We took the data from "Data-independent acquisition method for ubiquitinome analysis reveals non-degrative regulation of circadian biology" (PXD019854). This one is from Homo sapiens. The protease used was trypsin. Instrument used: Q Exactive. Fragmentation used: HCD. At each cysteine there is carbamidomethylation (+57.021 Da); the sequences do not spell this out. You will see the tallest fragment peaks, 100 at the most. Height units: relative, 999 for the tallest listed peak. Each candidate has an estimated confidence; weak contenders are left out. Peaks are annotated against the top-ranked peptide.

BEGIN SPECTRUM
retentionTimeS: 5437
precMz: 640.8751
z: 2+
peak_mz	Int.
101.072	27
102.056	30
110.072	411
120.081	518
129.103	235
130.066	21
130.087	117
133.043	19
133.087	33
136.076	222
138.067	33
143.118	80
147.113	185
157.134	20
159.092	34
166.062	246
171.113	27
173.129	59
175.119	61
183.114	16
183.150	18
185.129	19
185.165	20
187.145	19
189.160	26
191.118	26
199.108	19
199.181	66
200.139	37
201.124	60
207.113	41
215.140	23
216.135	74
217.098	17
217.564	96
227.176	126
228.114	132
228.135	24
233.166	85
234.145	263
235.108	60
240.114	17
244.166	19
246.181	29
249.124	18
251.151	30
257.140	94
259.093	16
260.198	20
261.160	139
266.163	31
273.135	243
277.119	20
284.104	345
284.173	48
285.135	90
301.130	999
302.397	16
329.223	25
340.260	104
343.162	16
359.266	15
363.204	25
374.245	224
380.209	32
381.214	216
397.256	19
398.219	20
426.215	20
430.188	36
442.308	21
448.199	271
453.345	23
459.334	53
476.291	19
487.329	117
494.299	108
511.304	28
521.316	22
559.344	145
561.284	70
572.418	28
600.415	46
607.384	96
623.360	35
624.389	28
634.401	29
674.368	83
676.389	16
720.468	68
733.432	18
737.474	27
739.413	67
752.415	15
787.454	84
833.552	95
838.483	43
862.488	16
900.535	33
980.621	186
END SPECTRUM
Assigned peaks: 147.11 y(1)+ | 234.15 y(2)+ | 381.21 y(3)+ | 494.30 y(4)+ | 607.38 y(5)+ | 720.47 y(6)+ | 833.55 y(7)+ | 980.62 y(8)+ | 559.34 y(9)++ | 301.13 b(2)+ | 448.20 b(3)+ | 561.28 b(4)+ | 674.37 b(5)+ | 787.45 b(6)+ | 900.54 b(7)+ | 129.10 y(1)-H2O+ | 130.09 y(1)-NH3+ | 216.14 y(2)-H2O+ | 363.20 y(3)-H2O+ | 476.29 y(4)-H2O+ | 430.19 b(3)-H2O+ | 273.14 a(2)+ | 199.18 int LI-CO | 207.11 int FS-CO | 217.10 int FS-H2O | 227.18 int LI | 233.17 int FL-CO | 235.11 int FS | 257.14 int HF-CO | 261.16 int FL | 285.14 int HF | 340.26 int LIL | 374.25 int FLI | 398.22 int HFL | 453.35 int LILL | 487.33 int FLIL | 511.30 int HFLI | 110.07 H immonium | 120.08 F immonium | 136.08 Y immonium
Likeliest peptide: YHFLILLFSK
Probability correct: 99%
Chemical formula: C66H97N13O13; Mass error: +2.2 ppm; Explained intensity: 71%; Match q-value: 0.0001; From protein: FACT complex subunit SSRP1 (SSRP1, Q08945); Protein's organism: Homo sapiens; Neutral mass: 1279.736 Da; Order not fixed by the main ion series: none